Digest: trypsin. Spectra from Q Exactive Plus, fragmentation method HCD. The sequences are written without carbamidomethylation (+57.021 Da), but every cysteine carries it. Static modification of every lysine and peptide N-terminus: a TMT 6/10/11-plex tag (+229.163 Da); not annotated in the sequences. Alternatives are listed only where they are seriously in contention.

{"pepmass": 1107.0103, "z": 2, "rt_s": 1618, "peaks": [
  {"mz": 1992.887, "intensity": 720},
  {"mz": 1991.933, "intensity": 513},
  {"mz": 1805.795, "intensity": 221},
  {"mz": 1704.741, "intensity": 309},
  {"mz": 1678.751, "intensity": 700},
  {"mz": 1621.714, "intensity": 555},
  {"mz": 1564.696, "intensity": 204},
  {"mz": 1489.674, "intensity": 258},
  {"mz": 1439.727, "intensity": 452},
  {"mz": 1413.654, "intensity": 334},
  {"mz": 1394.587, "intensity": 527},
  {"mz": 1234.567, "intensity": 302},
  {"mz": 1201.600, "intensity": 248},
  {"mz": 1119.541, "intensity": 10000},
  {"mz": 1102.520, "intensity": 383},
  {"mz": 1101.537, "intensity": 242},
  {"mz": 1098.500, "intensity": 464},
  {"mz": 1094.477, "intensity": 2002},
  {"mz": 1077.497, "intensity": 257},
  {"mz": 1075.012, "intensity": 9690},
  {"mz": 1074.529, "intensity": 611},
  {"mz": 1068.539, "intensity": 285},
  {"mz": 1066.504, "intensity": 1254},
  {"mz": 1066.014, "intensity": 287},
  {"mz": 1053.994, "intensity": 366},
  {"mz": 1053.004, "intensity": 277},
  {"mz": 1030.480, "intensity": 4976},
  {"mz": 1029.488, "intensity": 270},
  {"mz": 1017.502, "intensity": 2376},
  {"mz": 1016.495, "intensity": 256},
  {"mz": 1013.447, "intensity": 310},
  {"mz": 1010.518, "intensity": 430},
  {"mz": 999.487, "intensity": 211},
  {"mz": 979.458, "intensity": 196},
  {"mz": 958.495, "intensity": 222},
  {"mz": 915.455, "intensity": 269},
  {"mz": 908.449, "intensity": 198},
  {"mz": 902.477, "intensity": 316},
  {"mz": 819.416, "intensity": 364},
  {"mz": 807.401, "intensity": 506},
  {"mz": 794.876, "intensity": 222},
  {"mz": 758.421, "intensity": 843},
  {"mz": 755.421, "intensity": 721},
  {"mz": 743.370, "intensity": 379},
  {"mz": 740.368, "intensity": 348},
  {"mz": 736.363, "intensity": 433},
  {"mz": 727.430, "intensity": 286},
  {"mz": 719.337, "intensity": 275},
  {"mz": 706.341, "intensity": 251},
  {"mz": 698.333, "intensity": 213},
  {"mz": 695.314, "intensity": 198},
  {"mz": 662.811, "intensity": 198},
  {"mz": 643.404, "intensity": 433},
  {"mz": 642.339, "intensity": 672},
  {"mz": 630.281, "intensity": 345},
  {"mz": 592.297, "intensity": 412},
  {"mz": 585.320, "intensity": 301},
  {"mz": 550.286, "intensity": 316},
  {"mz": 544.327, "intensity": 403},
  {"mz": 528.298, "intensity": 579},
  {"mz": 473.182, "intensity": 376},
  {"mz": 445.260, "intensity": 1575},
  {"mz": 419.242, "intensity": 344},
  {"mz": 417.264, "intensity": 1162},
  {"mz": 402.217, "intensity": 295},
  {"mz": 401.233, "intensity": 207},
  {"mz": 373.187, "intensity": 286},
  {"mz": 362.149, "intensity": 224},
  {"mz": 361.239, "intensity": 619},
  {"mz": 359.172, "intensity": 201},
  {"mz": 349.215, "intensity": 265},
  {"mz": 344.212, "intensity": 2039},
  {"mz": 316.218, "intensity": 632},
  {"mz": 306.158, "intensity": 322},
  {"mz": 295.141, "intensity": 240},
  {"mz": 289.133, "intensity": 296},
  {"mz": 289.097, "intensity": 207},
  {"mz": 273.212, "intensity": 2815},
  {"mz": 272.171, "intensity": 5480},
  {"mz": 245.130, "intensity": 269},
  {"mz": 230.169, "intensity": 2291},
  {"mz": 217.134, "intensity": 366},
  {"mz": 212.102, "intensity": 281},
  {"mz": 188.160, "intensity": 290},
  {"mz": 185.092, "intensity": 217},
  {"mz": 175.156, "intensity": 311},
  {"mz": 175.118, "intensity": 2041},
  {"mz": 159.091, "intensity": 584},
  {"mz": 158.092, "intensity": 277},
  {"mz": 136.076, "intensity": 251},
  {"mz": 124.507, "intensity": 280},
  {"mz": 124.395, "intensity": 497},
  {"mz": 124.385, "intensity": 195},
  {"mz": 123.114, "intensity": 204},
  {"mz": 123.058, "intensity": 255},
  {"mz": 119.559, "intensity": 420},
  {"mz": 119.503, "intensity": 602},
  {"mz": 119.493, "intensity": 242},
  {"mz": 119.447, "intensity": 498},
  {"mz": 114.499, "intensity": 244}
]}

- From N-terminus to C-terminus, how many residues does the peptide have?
  It contains 17 residues.

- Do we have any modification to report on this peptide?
  Yes, the following: oxidation on M3.

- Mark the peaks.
  175.118 (y1 +R); 306.158 (y2 +M); 419.242 (y3 +L); 550.286 (y4 +M); 736.363 (y5 +W); 807.401 (y6 +A); 908.449 (y7 +T); 1119.541 (y9 +PN); 1234.567 (y10 +D); 1394.587 (y11 +C); 1564.696 (y13 +GI); 1621.714 (y14 +G); 344.212 (b1 +N); 445.260 (b2 +T); 592.297 (b3 +M[Oxidation]); 706.341 (b5 +GG); 819.416 (b6 +I); 979.458 (b7 +C); 1094.477 (b8 +D); 158.092 (y1-NH3); 289.133 (y2-NH3); 401.233 (y3-H2O); 402.217 (y3-NH3); 719.337 (y5-NH3); 1101.537 (y9-H2O); 1102.520 (y9-NH3); 1489.674 (y12-H2O); 528.298 (b3-CH4SO); 585.320 (b4-CH4SO); 642.339 (b5-CH4SO); 755.421 (b6-CH4SO); 915.455 (b7-CH4SO); 1030.480 (b8-CH4SO); 1413.654 (b12-CH4SO); 316.218 (a1); 417.264 (a2); 1075.012 (prec-CH4SO^2); 1098.500 (prec-NH3^2); 359.172 (internal TAW); 159.091 (imm W); 230.169 (cleaved tag)

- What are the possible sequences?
  NTM[Oxidation]GGICDPNTAWMLMR, probability 0.99

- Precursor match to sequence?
  Calculated m/z 1107.0123 implies an error of -1.8 ppm.

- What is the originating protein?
  Cystathionine gamma-synthase family protein (D0Y83_05480, A0A5P6NA11), residues 278 to 294; number of other genes with the same peptide: 1.

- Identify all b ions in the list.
  b1, b2, b3, b5, b6, b7 and b8.